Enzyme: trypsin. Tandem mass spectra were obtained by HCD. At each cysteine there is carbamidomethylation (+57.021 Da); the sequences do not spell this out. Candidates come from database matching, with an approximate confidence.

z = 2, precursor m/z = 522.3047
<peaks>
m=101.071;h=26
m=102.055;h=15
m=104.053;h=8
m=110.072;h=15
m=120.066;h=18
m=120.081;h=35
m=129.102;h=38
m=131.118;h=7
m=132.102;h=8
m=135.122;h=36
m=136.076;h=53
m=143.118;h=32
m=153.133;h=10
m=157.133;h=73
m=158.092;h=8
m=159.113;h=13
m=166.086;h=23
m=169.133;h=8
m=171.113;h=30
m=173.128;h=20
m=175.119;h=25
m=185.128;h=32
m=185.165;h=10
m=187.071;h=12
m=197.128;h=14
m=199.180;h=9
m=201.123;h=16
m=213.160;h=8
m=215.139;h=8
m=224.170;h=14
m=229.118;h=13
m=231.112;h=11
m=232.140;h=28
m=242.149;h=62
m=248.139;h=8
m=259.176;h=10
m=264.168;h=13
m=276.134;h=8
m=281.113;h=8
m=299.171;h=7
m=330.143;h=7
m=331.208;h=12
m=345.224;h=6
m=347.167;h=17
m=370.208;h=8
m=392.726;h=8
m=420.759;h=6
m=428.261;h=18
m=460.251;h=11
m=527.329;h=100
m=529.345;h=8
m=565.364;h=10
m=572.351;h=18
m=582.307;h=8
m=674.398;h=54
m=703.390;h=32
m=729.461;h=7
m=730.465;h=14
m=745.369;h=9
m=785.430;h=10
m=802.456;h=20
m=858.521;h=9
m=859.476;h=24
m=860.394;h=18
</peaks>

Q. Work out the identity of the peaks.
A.
- 175.119: y1 +R
- 572.351: y5
- 703.390: y6 +M
- 802.456: y7 +V
- 859.476: y8 +G
- 185.128: b2 +AL
- 242.149: b3 +G
- 158.092: y1-NH3
- 785.430: y7-NH3
- 157.133: a2
- 101.071: Imm-Q
- 104.053: Imm-M

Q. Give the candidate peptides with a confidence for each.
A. {"ALGVMGLVQR": "very strong"}

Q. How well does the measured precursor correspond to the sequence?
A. Theoretical m/z = 522.3051, thus error = -0.9 ppm.

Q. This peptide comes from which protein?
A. Hormone-sensitive lipase (Lipe, P54310), residues 500 to 509.